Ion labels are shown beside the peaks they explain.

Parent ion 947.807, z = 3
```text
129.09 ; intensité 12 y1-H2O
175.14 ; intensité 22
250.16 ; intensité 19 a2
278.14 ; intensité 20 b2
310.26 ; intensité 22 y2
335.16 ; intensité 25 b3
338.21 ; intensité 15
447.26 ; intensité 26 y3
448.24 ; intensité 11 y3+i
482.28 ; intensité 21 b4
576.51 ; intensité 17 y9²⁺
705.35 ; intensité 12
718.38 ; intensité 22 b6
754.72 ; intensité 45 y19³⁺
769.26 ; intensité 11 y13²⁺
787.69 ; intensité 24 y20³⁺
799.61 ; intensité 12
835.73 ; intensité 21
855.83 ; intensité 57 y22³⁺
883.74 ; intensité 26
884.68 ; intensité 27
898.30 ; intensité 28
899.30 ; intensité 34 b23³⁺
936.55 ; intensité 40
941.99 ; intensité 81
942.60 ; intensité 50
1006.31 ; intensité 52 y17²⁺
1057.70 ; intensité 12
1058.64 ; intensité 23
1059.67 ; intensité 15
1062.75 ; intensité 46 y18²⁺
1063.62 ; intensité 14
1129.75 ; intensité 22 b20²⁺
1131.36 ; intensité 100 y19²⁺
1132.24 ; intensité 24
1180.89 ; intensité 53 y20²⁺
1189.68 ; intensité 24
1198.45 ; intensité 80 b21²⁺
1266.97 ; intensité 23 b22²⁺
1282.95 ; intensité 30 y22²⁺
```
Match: NYGFVHIEDKTAAEDAIRNLHHYK
Confidence: very strong, 99%
PTMs: none
Intensity explained: 63%
Backbone bonds with an ion: 12 of 23
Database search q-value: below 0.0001
Observed mass: 2840.399 Da
Order taken from the database: N1-Y2, E8-T11, A12-D15, A16-L20

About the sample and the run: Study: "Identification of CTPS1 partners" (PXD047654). The sample under study is from Homo sapiens. The sample: strain: HEK293T; material: cells; extract: GFP-Trap immunoprecipitate, on-bead tryptic digest. The protease here was trypsin. Spectra were acquired by HCD fragmentation; the instrument was Orbitrap Fusion. Fragment tolerance: 0.5 m/z.